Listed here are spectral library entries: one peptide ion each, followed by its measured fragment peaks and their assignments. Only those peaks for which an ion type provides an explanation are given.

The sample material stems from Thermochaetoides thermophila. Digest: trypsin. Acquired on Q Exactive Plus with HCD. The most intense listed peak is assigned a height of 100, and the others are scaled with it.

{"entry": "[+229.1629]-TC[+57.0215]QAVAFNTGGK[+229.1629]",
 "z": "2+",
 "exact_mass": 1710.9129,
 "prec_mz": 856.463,
 "moz": [133.043,230.169,331.217,376.274,433.296,490.317,491.246,591.311,591.364,619.305,662.349,688.379,690.341,705.409,761.418,789.412,847.459,847.953,852.477,860.448,906.477,923.513,1007.519,1022.581,1093.624,1121.561,1221.673,1222.605,1279.632,1381.699],
 "h": [7,100,18,34,41,29,18,13,26,44,20,10,65,40,9,75,30,54,53,46,9,89,40,45,24,25,15,11,8,16],
 "ann": ["imm. C(cam)","cleaved tag","b1","y1","y2","y3","b2","a3","y4","b3","a4","y5-17","b4","y5","a5","b5","precursor-18^2","precursor-17^2","y6","b6","y7-17","y7","b7","y8","y9","b8","y10","b9","b10","y11"]}
Estimated probability: 99%

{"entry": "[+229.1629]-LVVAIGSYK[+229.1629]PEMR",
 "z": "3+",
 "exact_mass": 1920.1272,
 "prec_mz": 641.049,
 "moz": [175.118,230.170,306.159,343.253,442.321,532.256,541.390,612.427,635.045,655.360,690.877,695.447,725.509,740.408,740.910,789.945,790.448,808.492,1196.625,1380.740],
 "h": [32,100,49,37,30,17,14,32,12,12,12,41,14,24,25,21,24,40,19,12],
 "ann": ["y1","cleaved tag","y2","b1","b2","y4","b3","b4","precursor-18^3","y9^2","y10^2","b9^2","b5","y11^2","y11^2 13C","y12^2","y12^2 13C","b11^2","y8","y10"]}
Estimated probability: 99%

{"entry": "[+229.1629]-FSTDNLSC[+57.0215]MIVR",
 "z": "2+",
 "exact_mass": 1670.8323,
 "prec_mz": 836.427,
 "moz": [120.080,133.042,175.119,230.170,349.243,377.238,464.270,680.344,765.376,794.388,827.411,878.455,907.472,976.486,992.499,1107.523,1154.533,1208.574,1285.575,1295.605,1398.648],
 "h": [10,10,60,100,17,28,11,42,10,35,25,10,16,15,74,16,25,18,20,49,10],
 "ann": ["imm. F","imm. C(cam)","y1","cleaved tag","a1","b1","b2","b4","y6","b5","precursor-18^2","y7","b6","b7-18","y8","y9","b8","y10","b9","y11","b10"]}
Estimated probability: 90%

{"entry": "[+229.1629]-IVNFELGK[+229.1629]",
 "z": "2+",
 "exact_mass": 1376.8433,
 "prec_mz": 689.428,
 "moz": [120.081,230.170,315.259,343.253,376.275,414.327,433.296,442.322,528.370,546.381,556.365,675.426,680.425,680.917,703.432,822.492,832.475,919.509,936.535,945.561,1002.580,1035.603],
 "h": [7,100,40,74,28,5,39,38,3,38,27,31,13,34,16,25,42,6,46,17,7,62],
 "ann": ["imm. F","cleaved tag","a1","b1","y1","a2","y2","b2","a3","y3","b3","y4","precursor-18^2","precursor-17^2","b4","y5","b5","y6-17","y6","b6","b7","y7"]}
Estimated probability: 99%

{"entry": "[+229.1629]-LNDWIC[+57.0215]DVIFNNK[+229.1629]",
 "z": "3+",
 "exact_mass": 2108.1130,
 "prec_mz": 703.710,
 "moz": [120.080,133.043,159.091,230.170,233.164,248.069,261.158,262.118,276.064,367.704,375.131,376.219,376.274,389.147,457.296,473.290,490.317,572.323,587.333,604.360,730.407,734.402,751.428,758.401,843.489,847.481,864.512,871.485,963.583,1003.520,1031.515,1078.605,1146.541,1221.603,1238.642,1245.609,1358.693],
 "h": [15,11,8,20,4,4,3,3,41,3,11,4,24,7,4,5,35,47,11,71,3,21,97,77,6,6,40,94,3,3,8,3,100,2,5,36,9],
 "ann": ["imm. F","imm. C(cam)","imm. W","cleaved tag","int. IF-28","int. C[+57.0215]D-28","int. IF","int. FN","int. C[+57.0215]D","y4-17^2","int. C[+57.0215]DV","y4^2","y1","int. IC[+57.0215]D","b2","y2-17","y2","b3","y3-17","y3","a4","y4-17","y4","b4","a5","y5-17","y5","b5","y6","a6","b6","y7","b7","y8-17","y8","b8","b9"]}
Estimated probability: 99%